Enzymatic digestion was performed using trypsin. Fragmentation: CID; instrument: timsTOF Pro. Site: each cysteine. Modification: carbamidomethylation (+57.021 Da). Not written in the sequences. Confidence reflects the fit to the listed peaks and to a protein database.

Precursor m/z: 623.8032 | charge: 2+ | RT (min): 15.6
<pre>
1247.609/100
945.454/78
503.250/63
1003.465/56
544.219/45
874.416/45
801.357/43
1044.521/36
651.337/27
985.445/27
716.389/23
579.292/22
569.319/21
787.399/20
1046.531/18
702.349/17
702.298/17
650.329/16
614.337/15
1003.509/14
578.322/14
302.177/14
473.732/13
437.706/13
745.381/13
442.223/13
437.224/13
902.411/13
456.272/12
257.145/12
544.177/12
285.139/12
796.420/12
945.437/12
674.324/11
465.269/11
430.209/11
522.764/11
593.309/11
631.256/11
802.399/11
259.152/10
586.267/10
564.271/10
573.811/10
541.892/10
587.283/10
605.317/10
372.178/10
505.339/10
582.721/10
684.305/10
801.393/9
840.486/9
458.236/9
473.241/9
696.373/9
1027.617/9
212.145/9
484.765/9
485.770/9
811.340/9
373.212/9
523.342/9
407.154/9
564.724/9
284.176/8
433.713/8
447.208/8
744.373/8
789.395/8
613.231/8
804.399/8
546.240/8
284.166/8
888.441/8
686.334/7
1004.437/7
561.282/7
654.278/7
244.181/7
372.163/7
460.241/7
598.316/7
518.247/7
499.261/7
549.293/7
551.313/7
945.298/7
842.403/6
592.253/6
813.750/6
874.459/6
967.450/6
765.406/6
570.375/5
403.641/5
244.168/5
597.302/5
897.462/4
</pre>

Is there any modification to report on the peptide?
No, none to report.

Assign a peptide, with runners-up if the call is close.
#1 TTVASHFGSDPK, 99%

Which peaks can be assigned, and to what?
244.168: y2
503.250: y5
650.329: y6
874.416: y8
437.706: y8^2
945.437: y9
1044.521: y10
522.764: y10^2
302.177: b3
373.212: b4
460.241: b5
597.302: b6
744.373: b7
801.393: b8
888.441: b9
1003.465: b10
564.271: y11-18^2
284.166: b3-18
579.292: b6-18
985.445: b10-18

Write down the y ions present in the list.
y2, y5, y6, y8, y9 and y10.

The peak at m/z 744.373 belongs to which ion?
It is b7 at m/z 744.373: the first 7 residues (TTVASHF), charge 1+.